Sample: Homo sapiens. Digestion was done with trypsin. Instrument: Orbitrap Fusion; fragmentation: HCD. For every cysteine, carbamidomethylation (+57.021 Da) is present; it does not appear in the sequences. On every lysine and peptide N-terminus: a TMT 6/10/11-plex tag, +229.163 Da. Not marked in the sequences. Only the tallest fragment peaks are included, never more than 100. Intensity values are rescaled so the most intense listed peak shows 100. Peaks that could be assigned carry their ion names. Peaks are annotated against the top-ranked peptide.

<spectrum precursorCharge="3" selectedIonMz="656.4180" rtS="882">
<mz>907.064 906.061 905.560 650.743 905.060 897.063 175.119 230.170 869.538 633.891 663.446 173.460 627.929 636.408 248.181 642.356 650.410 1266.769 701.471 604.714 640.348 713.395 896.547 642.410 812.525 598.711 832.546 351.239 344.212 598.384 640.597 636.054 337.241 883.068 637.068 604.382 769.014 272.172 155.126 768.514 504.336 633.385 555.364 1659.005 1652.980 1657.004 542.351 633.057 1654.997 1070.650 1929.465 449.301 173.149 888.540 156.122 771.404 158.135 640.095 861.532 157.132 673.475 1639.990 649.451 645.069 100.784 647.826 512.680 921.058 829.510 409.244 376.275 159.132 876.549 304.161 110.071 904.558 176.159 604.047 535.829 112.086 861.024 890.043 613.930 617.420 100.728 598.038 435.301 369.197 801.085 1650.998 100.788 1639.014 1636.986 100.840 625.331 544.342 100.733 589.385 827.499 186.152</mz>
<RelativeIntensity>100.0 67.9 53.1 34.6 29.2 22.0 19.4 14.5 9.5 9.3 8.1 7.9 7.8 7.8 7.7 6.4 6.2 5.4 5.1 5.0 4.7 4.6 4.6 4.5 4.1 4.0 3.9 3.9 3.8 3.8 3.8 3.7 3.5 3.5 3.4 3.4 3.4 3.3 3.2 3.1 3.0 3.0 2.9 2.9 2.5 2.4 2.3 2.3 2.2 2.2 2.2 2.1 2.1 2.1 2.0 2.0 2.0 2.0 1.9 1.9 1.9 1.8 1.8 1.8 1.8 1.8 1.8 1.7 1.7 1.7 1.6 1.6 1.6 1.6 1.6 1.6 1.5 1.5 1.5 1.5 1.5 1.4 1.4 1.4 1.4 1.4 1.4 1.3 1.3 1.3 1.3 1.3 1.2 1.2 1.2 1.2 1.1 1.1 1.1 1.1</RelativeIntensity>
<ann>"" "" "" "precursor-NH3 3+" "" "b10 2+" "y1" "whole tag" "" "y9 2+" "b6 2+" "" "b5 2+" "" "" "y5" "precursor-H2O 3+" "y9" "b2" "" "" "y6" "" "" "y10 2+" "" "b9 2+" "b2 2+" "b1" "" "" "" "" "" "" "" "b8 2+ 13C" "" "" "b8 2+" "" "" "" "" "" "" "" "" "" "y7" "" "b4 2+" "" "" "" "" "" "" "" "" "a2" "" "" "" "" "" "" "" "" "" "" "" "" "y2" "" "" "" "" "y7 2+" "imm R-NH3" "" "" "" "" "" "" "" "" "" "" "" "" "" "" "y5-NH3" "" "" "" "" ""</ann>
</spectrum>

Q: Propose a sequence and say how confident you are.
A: NKPVKAPLQER
Estimated confidence: confident

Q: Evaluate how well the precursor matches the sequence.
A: Theoretical m/z = 656.4171, thus error = +1.3 ppm.

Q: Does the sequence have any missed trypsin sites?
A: 1 missed: after K5.

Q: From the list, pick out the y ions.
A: y1, y2, y5, y6, y7, y9 and y10.

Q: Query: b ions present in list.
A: b1, b2, b4, b5, b6, b8, b9 and b10.